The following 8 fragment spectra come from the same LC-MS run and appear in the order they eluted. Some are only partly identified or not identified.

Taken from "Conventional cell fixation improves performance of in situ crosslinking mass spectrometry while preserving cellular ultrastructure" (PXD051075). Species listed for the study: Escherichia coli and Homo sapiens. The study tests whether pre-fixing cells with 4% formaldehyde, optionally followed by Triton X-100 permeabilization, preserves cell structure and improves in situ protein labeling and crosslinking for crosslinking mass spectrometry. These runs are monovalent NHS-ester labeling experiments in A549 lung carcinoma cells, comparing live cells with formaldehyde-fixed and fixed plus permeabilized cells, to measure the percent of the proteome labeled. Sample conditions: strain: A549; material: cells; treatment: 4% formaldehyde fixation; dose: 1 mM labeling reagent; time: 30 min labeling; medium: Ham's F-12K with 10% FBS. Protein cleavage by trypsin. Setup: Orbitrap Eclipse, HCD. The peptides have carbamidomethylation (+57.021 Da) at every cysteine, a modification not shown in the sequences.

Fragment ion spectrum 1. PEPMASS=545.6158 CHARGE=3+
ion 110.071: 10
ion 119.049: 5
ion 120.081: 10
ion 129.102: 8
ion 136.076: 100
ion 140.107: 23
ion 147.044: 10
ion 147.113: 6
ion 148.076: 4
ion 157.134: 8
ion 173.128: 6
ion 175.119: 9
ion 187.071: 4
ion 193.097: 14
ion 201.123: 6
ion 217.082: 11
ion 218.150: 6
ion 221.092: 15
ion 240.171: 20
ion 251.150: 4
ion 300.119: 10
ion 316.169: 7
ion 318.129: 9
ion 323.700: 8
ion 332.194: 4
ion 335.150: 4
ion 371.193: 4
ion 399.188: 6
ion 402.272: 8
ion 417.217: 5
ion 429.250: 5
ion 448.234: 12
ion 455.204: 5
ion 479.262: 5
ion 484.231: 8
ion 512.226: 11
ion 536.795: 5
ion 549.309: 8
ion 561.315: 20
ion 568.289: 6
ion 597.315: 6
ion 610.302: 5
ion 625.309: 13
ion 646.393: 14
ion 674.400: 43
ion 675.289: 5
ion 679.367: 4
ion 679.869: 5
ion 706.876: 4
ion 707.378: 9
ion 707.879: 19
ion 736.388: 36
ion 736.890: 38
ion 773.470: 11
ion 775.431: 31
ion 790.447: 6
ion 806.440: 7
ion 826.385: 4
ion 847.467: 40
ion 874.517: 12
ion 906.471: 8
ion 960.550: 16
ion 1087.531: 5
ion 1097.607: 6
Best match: YGGPYHIGGSPFK(prop)AK
Reliability: probable
Protein match: Filamin-A (FLNA, P21333); Organism: Homo sapiens; Neutral mass: 1633.826 Da; Order taken from the database: P4-Y5, G9-S10, P11-F12
Annotated peaks: 110.071 immonium H, 120.081 immonium F, 129.102 y1-H2O, 136.076 immonium Y, 147.113 y1, 193.097 a2, 201.123 y2-NH3, 218.150 y2, 221.092 b2, 251.150 HI internal, 323.700 y5^2, 332.194 FK(prop) internal, 402.272 y3, 429.250 PFK(prop) internal, 455.204 GPYH internal, 549.309 y10^2, 568.289 PYHIG internal, 625.309 PYHIGG internal, 646.393 y5, 675.289 b6, 679.367 y12^2, 679.869 y12^2 M+1, 707.879 y13^2, 736.388 y14^2, 736.890 y14^2 M+1, 790.447 y7, 847.467 y8, 960.550 y9, 1097.607 y10

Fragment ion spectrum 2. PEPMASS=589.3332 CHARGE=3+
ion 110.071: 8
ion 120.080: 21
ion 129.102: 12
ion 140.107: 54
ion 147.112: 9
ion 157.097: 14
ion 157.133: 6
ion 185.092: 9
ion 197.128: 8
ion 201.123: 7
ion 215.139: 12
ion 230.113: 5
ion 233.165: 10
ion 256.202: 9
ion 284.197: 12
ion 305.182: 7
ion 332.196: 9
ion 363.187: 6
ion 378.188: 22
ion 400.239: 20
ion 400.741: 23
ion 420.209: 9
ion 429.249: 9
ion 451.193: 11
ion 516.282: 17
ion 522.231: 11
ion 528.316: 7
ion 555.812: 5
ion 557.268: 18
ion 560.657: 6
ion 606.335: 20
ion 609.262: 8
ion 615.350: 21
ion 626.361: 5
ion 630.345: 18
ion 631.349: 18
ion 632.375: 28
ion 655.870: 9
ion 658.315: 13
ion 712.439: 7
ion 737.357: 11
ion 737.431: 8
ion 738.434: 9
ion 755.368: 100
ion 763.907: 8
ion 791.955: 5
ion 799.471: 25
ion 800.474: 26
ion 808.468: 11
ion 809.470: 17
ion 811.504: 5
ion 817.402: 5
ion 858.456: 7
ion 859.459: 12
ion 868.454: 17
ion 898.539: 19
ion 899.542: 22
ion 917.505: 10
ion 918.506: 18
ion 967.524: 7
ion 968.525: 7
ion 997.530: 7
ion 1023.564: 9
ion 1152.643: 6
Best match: SPFK(prop)VK(prop)VLPTHDASK
Reliability: possible
Neutral mass: 1764.978 Da
Annotated peaks: 110.071 immonium H, 120.080 immonium F, 129.102 y1-H2O, 147.112 y1, 157.097 a2, 185.092 b2, 256.202 K(prop)V-CO internal, 284.197 K(prop)V internal, 305.182 y3, 332.196 FK(prop) internal, 378.188 y7^2, 400.239 b6^2, 420.209 y4, 429.249 PFK(prop) internal, 451.193 PTHD internal, 516.282 b4, 522.231 PTHDA internal, 528.316 PFK(prop)V internal, 557.268 y5, 609.262 PTHDAS internal, 615.350 b5, 658.315 y6, 712.439 PFK(prop)VK(prop) internal, 737.357 y7-H2O, 755.368 y7, 799.471 b6, 811.504 PFK(prop)VK(prop)V internal, 868.454 y8, 898.539 b7, 899.542 b7 M+1, 967.524 y9, 968.525 y9 M+1

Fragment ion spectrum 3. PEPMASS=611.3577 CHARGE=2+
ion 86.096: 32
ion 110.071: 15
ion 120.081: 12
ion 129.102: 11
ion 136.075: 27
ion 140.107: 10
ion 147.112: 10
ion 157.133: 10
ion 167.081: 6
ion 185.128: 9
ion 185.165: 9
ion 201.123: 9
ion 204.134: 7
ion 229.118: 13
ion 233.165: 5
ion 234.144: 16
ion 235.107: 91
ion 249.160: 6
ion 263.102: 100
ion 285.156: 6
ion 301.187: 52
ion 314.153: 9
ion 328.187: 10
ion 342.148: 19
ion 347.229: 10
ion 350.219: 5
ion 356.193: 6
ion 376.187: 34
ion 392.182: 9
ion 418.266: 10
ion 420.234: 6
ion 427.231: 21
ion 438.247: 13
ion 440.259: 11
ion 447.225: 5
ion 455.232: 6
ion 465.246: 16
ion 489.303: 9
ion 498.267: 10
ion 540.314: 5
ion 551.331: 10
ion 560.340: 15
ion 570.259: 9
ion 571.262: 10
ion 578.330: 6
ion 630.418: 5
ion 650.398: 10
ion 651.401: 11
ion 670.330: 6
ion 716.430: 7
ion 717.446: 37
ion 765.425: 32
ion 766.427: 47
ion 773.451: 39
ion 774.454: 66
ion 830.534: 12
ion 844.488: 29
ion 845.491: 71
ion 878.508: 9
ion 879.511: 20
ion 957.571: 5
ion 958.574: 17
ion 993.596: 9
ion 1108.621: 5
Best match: LDYLSSLK(prop)VK
Reliability: possible
Neutral mass: 1220.701 Da
Annotated peaks: 86.096 immonium L/I, 129.102 y1-H2O, 136.075 immonium Y, 147.112 y1, 201.123 a2, 229.118 b2, 392.182 b3, 630.418 y5, 717.446 y6, 830.534 y7, 993.596 y8, 1108.621 y9

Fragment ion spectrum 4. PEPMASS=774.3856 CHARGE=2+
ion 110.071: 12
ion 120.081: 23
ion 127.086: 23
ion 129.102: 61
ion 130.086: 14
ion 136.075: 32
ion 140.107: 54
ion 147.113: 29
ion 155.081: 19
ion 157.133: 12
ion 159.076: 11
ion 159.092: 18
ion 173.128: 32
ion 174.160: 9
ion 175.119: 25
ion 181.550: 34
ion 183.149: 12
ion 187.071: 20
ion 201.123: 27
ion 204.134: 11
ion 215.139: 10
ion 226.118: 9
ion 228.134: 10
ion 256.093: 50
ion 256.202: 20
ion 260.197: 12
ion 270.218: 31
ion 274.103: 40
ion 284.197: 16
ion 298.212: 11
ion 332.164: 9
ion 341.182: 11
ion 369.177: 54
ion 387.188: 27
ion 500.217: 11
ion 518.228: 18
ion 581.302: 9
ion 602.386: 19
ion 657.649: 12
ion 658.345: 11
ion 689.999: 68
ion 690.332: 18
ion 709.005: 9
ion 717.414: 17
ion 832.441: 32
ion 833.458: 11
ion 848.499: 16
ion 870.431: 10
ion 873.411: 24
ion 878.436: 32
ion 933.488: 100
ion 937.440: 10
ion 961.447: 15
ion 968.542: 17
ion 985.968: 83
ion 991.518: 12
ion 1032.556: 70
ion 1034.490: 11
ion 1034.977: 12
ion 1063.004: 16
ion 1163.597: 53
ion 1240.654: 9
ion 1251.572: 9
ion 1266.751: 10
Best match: DASLM(ox)VTN(-nh3)DGATILK
Reliability: likely
Neutral mass: 1546.757 Da
Annotated peaks: 129.102 y1-H2O, 130.086 y1-NH3, 147.113 y1, 159.076 a2, 187.071 b2, 256.093 b3-H2O, 260.197 y2, 274.103 b3, 369.177 b4-H2O, 387.188 b4, 602.386 y6, 717.414 y7

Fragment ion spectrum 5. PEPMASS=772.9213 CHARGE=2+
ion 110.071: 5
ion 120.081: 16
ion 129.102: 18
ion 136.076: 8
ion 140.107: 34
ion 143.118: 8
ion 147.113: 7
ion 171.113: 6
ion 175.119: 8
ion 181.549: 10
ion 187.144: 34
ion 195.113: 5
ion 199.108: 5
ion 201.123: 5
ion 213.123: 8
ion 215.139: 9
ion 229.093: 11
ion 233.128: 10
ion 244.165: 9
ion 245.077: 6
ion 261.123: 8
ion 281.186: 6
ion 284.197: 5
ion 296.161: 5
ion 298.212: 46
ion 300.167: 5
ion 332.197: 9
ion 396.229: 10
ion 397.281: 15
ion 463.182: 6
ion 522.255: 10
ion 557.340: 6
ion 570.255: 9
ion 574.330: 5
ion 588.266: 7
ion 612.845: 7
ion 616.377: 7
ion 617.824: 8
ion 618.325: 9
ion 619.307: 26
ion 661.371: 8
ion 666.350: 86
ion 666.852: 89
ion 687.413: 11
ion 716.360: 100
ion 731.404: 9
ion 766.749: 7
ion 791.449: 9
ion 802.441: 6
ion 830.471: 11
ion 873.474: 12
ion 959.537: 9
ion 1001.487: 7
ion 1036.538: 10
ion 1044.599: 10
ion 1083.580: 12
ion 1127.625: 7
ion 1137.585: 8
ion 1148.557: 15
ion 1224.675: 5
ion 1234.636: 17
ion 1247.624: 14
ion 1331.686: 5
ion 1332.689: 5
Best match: LK(prop)VFDGIPPPYDK
Reliability: probable
Neutral mass: 1543.828 Da; Order taken from the database: L1-K2, D5-I7, P10-D12
Annotated peaks: 120.081 immonium F, 129.102 y1-H2O, 136.076 immonium Y, 147.113 y1, 281.186 b2-NH3, 298.212 b2, 397.281 b3, 522.255 y4, 570.255 PPPYD internal, 619.307 y5, 716.360 y6, 1001.487 y9, 1148.557 y10, 1247.624 y11

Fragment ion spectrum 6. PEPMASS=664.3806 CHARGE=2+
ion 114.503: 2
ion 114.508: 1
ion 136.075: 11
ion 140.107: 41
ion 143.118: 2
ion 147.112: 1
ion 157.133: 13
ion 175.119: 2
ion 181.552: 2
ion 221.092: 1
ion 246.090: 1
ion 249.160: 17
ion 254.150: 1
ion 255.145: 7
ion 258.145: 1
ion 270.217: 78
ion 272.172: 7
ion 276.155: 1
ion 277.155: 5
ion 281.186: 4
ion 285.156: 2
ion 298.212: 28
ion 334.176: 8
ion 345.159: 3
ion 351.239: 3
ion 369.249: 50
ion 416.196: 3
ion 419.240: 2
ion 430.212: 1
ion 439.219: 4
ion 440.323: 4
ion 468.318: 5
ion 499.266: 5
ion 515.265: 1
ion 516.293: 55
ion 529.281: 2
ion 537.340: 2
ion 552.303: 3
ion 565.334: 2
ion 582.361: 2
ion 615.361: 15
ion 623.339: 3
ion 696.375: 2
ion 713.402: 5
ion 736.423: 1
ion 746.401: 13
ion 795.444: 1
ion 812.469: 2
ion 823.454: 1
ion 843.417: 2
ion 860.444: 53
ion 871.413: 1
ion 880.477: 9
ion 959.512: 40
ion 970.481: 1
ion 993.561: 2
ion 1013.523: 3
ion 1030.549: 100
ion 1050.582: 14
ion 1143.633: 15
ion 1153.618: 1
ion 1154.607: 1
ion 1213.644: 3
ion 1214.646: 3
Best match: K(prop)LAVNMVPFPR
Reliability: probable
Neutral mass: 1326.747 Da; Order taken from the database: none
Annotated peaks: 157.133 a1, 175.119 y1, 246.090 NM internal, 255.145 y2-NH3, 270.217 a2, 272.172 y2, 281.186 b2-NH3, 285.156 AVN internal, 298.212 b2, 345.159 VNM internal, 351.239 b3-H2O, 369.249 b3, 416.196 AVNM internal, 419.240 y3, 440.323 a4, 468.318 b4, 499.266 y4-NH3, 516.293 y4, 565.334 b5-NH3, 582.361 b5, 615.361 y5, 696.375 b6-NH3, 713.402 b6, 746.401 y6, 795.444 b7-NH3, 812.469 b7, 843.417 y7-NH3, 860.444 y7, 959.512 y8, 1013.523 y9-NH3, 1030.549 y9, 1143.633 y10

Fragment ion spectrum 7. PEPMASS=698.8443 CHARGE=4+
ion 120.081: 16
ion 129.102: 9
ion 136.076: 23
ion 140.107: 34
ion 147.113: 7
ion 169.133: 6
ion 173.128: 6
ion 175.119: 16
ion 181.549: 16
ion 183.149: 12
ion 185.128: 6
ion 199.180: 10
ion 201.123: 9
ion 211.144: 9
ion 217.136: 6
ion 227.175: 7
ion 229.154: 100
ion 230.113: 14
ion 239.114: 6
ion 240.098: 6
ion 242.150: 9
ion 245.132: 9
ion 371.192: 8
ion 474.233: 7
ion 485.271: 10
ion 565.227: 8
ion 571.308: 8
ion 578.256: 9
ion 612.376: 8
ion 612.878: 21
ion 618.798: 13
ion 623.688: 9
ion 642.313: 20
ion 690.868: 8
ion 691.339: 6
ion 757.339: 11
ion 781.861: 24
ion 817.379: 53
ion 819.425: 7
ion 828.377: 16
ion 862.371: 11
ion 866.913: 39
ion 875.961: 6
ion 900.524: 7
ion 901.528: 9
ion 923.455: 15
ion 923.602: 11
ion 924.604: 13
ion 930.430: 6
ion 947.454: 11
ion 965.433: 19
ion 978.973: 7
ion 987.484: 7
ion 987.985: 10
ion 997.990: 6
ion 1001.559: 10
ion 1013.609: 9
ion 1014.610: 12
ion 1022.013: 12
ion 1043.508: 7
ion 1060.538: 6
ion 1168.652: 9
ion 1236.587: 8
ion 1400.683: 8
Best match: TQFNSLQQLVAYYSK(prop)HADGLCHR
Reliability: probable
Protein match: Proto-oncogene tyrosine-protein kinase Src (SRC, P12931); Organism: Homo sapiens; Neutral mass: 2791.348 Da; Order taken from the database: T1-Q2, F3-S5, S14-K15, G19-H22
Annotated peaks: 120.081 immonium F, 136.076 immonium Y, 173.128 SL-CO internal, 175.119 y1, 201.123 SL internal, 230.113 b2, 242.150 LQ internal, 578.256 b5, 618.798 y10^2, 642.313 y5, 691.339 b6, 757.339 y6, 781.861 y12^2, 817.379 y13^2, 828.377 y7, 866.913 y14^2, 923.455 y15^2, 930.430 b8-NH3, 947.454 b8, 965.433 y8, 978.973 y16-NH3^2, 987.484 y16^2, 987.985 y16^2 M+1, 1043.508 b9-NH3, 1060.538 b9, 1236.587 y10

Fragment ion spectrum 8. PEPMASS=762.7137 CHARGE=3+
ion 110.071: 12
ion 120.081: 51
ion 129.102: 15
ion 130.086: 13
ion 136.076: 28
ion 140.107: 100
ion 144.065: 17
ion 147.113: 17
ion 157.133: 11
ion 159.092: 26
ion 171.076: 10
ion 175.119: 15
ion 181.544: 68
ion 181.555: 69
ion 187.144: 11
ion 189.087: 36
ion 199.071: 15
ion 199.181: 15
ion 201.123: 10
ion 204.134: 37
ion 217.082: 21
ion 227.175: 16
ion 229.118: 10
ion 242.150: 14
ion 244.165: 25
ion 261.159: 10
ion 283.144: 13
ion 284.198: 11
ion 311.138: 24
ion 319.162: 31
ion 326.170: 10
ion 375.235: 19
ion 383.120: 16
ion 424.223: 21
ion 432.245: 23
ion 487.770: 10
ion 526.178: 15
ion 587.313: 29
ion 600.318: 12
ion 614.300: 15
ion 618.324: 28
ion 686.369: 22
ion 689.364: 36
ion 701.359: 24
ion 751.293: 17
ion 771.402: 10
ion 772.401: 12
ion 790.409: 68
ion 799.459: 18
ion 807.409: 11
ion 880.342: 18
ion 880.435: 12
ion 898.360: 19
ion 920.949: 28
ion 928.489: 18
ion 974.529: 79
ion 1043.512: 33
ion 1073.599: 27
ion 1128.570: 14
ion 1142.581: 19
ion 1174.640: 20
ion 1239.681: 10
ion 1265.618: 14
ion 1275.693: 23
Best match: DTN(deam)GSQFFITTVK(prop)TAWLDGK
Reliability: probable
Protein match: Peptidyl-prolyl cis-trans isomerase B (PPIB, P23284); Organism: Homo sapiens; Neutral mass: 2285.119 Da; Order taken from the database: D1-T2, N3-F7
Annotated peaks: 120.081 immonium F, 129.102 y1-H2O, 130.086 y1-NH3, 147.113 y1, 159.092 immonium W, 189.087 a2, 199.071 b2-H2O, 201.123 TV internal, 204.134 y2, 217.082 b2, 229.118 LD internal, 261.159 FI internal, 284.198 VK(prop) internal, 319.162 y3, 432.245 y4, 487.770 y8^2, 600.318 y5-H2O, 618.324 y5, 689.364 y6, 751.293 b7, 772.401 y7-H2O, 790.409 y7, 880.342 b8-H2O, 898.360 b8, 974.529 y8, 1073.599 y9, 1174.640 y10, 1275.693 y11